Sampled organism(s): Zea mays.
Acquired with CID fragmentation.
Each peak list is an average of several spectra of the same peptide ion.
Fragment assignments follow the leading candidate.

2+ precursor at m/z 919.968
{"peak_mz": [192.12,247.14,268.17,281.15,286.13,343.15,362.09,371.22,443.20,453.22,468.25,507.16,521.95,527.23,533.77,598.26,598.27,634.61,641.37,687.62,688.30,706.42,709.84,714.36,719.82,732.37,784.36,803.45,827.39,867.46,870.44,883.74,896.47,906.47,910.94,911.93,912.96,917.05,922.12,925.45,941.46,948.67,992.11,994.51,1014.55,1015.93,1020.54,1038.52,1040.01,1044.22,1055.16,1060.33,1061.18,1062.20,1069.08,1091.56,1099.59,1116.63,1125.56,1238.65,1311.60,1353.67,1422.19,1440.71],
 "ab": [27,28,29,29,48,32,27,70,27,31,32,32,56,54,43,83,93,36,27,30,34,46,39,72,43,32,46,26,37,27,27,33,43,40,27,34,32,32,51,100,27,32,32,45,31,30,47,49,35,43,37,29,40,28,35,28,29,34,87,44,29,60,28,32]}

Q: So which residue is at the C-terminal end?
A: Histidine, written H.

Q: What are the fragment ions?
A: 925.45 is y9 | 598.27 is y6 | 1125.56 is y11 | 714.36 is b7 | 1353.67 is y13 | 527.23 is y5 | 1038.52 is y10 | 286.13 is b3 | 1020.54 is y10-18 | 1238.65 is y12 | 896.47 is b9-18 | 468.25 is b5-18 | 1440.71 is b15 | 910.94 is p-18^2 | 870.44 is y17^2

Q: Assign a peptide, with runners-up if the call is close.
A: VEGLSDLSLVDIAAGGWH, high

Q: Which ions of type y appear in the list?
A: y5, y6, y9, y10, y11, y12, y13 and y17.

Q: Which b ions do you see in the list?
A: b3, b7 and b15.

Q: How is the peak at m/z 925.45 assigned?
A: The peak at m/z 925.45 comes from y9, that is, the last 9 residues (VDIAAGGWH), charge 1+.